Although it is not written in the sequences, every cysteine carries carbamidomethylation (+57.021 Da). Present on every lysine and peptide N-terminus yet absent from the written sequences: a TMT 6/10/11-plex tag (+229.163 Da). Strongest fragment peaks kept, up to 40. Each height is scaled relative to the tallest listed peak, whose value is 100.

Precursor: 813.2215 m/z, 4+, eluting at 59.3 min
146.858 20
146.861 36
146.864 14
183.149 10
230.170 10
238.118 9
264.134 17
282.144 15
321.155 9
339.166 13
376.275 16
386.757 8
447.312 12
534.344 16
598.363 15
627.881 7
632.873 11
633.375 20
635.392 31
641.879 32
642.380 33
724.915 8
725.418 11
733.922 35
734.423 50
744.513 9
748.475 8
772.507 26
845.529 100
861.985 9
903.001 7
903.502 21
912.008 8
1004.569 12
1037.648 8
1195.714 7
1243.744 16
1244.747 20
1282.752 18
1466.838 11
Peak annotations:
ion	m/z
y(1) +K	376.275
y(2) +A	447.312
y(3) +S	534.344
y(4) +T	635.392
y(5) +I	748.475
y(6) +P	845.529
y(10)	1243.744
b(4)	772.507
b(4)++	386.757
b(7) +PPA	1037.648
b(9) +GT	1195.714
b(9)++	598.363
b(10) +S	1282.752
b(10)++	641.879
b(12) +PS	1466.838
b(12)++	733.922
b(16)++	912.008
b(10)-H2O++	632.873
b(12)-H2O++	724.915
b(16)-H2O++	903.001
a(4)	744.513
PSP-H2O internal	264.134
PSP internal	282.144
PSPG internal	339.166
cleaved tag	230.170
b(10)++ isotope	642.380
b(12)-H2O++ isotope	725.418
b(12)++ isotope	734.423
y(10) isotope	1244.747
Top candidate: GKGAPPAGTSPSPGTTLAPTTVPITSAK, good, 90%
PTMs: only the fixed ones; Monoisotopic mass: 3248.8589 Da; Cleavages seen: 13 of 27; From protein: Beta-crystallin B1 (CRYBB1, P53674); Precursor neutral mass: 3248.857 Da; Order taken from the database: G1-A4, P5-A7, G8-T9, P11-S12, P13-T16, L17-A18, P19-V22

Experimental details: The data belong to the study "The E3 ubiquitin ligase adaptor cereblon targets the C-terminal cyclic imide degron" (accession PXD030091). The study's record names Homo sapiens and Bos taurus. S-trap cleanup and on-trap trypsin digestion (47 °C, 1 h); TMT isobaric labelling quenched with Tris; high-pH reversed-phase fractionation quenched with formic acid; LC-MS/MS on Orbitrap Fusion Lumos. Conditions of this sample: strain: MM.1S; material: cells. Proteins were digested with trypsin. Recorded with HCD fragmentation (instrument: Orbitrap Fusion Lumos).